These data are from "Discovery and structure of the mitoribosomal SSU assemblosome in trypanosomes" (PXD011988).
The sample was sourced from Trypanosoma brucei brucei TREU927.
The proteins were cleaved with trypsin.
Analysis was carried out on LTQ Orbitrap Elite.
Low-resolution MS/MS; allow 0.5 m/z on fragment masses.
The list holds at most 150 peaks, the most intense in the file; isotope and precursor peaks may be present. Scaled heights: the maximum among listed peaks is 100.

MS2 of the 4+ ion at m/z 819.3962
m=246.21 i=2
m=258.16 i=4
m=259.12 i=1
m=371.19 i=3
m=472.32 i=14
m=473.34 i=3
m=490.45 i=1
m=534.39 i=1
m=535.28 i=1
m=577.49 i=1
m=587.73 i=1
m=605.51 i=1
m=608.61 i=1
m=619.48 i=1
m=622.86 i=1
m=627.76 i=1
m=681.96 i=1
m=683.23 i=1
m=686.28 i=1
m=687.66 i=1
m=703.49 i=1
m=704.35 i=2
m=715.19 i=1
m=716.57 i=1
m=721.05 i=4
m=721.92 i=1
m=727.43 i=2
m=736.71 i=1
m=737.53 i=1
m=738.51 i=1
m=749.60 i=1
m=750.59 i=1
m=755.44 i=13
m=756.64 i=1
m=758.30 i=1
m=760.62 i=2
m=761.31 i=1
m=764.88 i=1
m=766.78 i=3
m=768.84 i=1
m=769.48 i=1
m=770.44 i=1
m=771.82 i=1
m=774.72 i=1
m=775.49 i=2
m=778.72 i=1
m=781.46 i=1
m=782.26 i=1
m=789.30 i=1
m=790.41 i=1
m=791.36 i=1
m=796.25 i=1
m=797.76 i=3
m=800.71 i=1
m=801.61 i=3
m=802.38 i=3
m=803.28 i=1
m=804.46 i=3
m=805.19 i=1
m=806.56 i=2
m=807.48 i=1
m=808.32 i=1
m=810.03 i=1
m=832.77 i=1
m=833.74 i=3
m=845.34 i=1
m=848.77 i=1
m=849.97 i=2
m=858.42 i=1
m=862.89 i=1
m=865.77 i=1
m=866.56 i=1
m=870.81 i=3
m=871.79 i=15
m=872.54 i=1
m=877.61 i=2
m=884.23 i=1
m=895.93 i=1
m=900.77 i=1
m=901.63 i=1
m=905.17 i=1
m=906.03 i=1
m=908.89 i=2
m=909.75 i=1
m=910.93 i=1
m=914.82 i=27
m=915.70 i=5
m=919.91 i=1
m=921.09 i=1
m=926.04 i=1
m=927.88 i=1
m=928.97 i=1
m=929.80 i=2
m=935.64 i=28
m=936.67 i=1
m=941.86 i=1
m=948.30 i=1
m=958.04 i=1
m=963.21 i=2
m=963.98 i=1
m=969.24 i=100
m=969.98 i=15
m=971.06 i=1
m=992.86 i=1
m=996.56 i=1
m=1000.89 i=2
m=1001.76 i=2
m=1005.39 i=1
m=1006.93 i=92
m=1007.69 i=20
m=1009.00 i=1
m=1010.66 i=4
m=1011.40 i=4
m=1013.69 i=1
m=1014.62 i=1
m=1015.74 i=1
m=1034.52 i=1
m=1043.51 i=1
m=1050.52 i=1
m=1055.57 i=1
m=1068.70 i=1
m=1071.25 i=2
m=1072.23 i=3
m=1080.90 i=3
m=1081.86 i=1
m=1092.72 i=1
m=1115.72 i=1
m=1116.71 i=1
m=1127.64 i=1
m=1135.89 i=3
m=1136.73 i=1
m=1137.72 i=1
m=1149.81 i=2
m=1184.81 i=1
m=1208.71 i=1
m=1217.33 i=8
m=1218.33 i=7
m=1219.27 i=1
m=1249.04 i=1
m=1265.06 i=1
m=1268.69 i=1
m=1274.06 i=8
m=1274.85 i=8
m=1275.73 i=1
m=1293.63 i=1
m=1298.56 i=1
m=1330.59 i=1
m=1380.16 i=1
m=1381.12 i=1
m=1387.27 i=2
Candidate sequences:
#1 AWLYEDSIHPHADKNPRPLC(cam)WTDPEVK (almost certain, 99%)
Chemical formula: C148H216N40O43S; Mass error: -3.3 ppm; Cleavages seen: 7 of 26; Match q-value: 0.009; Organism: Trypanosoma brucei; Order not shown by the fragments: A1-W2, D6-H9, P10-D23, P24-E25, V26-K27
Peaks accounted for:
258.16 → b(2)
371.19 → b(3)
472.32 → y(4)
473.34 → y(4)+i
871.79 → y(22)³⁺
914.82 → y(23)³⁺
969.24 → y(24)³⁺
1006.93 → y(25)³⁺ or b(17)-H2O²⁺
1010.66 → b(25)³⁺
1080.90 → y(18)²⁺